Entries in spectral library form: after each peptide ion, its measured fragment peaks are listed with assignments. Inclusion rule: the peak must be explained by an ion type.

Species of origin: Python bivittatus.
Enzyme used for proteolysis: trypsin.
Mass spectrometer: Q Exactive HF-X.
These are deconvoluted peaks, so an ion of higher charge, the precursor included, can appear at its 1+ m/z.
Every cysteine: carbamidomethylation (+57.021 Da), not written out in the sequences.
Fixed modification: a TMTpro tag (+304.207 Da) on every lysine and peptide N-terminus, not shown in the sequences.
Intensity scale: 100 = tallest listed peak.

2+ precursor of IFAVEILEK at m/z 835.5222
120.081   4 imm(F)
305.214   4 intact tag
390.304   2 a1
418.299   10 b1
451.320   15 y1
565.368   4 b2
580.363   5 y2
636.404   3 b3
693.448   4 y3
735.473   4 b4
806.532   4 y4
864.516   5 b5
935.574   4 y5
977.600   5 b6
1034.644   1 y6
1090.684   3 b7
1105.680   2 y7
1219.725   3 b8
1252.749   6 y8
1670.040   100 precursor
Assignment confidence: 99%

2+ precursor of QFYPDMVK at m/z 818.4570
120.081   4 imm(F)
136.076   6 imm(Y)
213.087   4 PD internal
305.214   31 intact tag
344.127   6 PDM internal
405.278   17 a1
433.273   75 b1
443.196   4 PDMV internal
451.320   77 y1
550.389   19 y2
552.347   18 a2
580.342   65 b2
681.429   44 y3
715.411   35 a3
743.405   75 b3
796.462   5 y4
875.496   2 y5-H2O
893.509   100 y5
955.485   34 b5
1056.572   21 y6
1058.532   2 a6
1086.525   17 b6
1185.593   17 b7
1203.640   21 y7
1635.897   79 precursor
Assignment confidence: 99%

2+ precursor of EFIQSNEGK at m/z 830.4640
120.081   1 imm(F)
305.215   13 intact tag
406.262   3 a1
434.257   24 b1
451.320   15 y1
508.342   15 y2
553.331   3 a2
581.326   18 b2
619.375   2 y3-H2O
637.384   5 y3
666.416   6 a3
694.410   17 b3
734.400   1 y4-NH3
751.427   6 y4
794.475   2 a4
820.449   1 y5-H2O
821.460   5 precursor-H2O 2+
821.953   6 precursor-NH3 2+
822.468   15 b4
838.460   14 y5
891.489   1 b5-H2O
909.503   5 b5
948.507   2 y6-H2O
949.494   6 y6-NH3
966.518   12 y6
1023.543   5 b6
1079.602   6 y7
1124.590   1 a7
1152.586   9 b7
1209.601   4 b8
1226.671   6 y8
1659.918   100 precursor
Assignment confidence: 99%

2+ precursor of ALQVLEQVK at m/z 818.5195
242.150   2 LQ internal
258.108   1 EQ internal
305.214   11 intact tag
341.218   2 LQV internal
348.257   7 a1
371.192   1 LEQ internal
376.251   32 b1
451.320   33 y1
461.341   3 a2
470.260   1 QVLE internal
489.336   21 b2
550.388   16 y2
589.400   3 a3
617.394   35 b3
660.437   2 y3-H2O
661.420   5 y3-NH3
678.447   14 y3
688.467   5 a4
716.463   31 b4
789.476   3 y4-H2O
801.551   2 a5
807.490   16 y4
809.514   2 precursor-H2O 2+
829.547   20 b5
920.574   20 y5
930.600   2 a6
958.589   21 b6
1019.642   10 y6
1058.655   2 a7
1086.648   20 b7
1130.674   3 y7-NH3
1147.700   6 y7
1185.717   12 b8
1260.785   8 y8
1636.029   100 precursor
Assignment confidence: 99%